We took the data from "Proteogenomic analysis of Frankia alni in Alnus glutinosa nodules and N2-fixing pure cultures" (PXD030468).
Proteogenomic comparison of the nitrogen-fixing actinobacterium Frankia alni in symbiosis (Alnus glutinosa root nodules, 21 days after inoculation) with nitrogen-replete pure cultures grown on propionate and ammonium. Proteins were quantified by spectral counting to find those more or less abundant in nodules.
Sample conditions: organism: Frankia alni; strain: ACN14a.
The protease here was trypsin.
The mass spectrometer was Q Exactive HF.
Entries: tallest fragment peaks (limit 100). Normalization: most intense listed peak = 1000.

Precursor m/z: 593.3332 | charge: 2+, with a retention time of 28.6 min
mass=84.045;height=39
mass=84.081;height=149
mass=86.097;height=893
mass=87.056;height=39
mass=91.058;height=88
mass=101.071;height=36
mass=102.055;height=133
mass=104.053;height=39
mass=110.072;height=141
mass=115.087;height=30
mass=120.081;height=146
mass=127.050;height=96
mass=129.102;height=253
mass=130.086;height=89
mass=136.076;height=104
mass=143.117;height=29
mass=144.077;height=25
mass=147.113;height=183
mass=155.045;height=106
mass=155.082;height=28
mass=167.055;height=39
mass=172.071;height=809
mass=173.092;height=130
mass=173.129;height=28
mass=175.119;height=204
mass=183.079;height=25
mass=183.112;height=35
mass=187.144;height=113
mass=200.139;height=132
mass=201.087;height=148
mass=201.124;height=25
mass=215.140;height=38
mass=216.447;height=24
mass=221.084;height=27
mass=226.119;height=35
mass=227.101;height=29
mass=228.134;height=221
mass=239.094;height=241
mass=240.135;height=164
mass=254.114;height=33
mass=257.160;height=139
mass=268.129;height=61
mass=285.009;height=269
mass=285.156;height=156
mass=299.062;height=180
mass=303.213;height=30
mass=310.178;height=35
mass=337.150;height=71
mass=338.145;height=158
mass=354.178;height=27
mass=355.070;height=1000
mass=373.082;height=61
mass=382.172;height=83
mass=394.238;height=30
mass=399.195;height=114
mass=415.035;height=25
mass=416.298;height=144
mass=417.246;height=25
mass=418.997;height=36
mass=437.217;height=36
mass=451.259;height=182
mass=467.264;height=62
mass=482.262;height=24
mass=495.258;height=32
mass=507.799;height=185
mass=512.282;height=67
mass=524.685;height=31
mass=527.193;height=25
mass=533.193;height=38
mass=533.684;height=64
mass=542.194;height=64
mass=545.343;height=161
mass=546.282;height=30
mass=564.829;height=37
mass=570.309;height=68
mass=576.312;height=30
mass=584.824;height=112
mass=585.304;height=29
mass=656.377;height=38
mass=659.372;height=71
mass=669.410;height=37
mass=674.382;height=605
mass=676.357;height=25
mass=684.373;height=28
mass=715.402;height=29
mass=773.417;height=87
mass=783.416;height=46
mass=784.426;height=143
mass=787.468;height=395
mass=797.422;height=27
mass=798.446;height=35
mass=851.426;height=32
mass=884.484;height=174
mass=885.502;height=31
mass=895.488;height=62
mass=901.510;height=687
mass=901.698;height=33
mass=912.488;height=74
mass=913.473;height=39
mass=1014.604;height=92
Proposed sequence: GNINIEELRK 99%
PTMs: none
Error: +0.4 ppm
Intensity explained: 55%
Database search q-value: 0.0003
Measured neutral mass: 1184.652 Da
Order not fixed by the main ion series: G1-N2
Identified fragments:
84.045: immonium E-H2O
84.081: immonium K-NH3
86.097: immonium L/I
87.056: immonium N
102.055: immonium E
129.102: y1-H2O
130.086: y1-NH3
144.077: a2
147.113: y1
155.045: b2-NH3
172.071: b2
200.139: internal-NI-CO
228.134: internal-NI
257.160: a3
268.129: b3-NH3
285.156: b3
303.213: y2
382.172: b4-NH3
394.238: y6^2+
399.195: b4
416.298: y3
451.259: y7^2+
495.258: b5-NH3
507.799: y8^2+
512.282: b5
545.343: y4
584.824: precursor-NH3^2+
656.377: y5-H2O
674.382: y5
787.468: y6
884.484: y7-NH3
901.510: y7